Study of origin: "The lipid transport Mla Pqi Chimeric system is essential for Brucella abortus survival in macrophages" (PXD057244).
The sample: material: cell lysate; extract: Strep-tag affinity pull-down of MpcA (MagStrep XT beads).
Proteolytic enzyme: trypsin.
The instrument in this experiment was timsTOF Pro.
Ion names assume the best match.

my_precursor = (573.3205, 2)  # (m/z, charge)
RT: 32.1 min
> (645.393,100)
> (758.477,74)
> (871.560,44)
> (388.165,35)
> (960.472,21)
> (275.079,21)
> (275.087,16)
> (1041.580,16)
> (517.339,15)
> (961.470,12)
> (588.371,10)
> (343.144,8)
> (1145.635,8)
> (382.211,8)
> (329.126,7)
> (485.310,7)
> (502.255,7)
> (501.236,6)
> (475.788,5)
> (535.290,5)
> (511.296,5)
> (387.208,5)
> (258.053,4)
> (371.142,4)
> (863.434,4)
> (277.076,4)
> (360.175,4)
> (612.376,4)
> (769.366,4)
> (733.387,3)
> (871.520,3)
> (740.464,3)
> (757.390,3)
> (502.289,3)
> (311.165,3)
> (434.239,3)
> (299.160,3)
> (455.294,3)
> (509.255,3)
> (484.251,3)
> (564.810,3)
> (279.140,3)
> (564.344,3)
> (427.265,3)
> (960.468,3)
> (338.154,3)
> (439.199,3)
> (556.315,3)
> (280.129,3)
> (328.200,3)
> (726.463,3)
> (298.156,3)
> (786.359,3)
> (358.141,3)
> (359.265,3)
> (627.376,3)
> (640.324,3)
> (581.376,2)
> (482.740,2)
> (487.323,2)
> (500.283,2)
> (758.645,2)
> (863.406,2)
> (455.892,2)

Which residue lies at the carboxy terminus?
Lysine (K)

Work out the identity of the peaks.
359.265 [y3], 517.339 [y5], 588.371 [y6], 645.393 [y7], 758.477 [y8], 871.560 [y9], 275.079 [b2], 388.165 [b3], 740.464 [y8-H2O], 258.053 [b2-NH3], 371.142 [b3-NH3], 769.366 [b8-H2O], 564.810 [parent-NH3++], 1145.635 [parent], 387.208 [internal C(cam)LI]

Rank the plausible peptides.
NC(cam)LIGAGTLVK 99%

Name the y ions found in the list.
y3, y5, y6, y7, y8 and y9.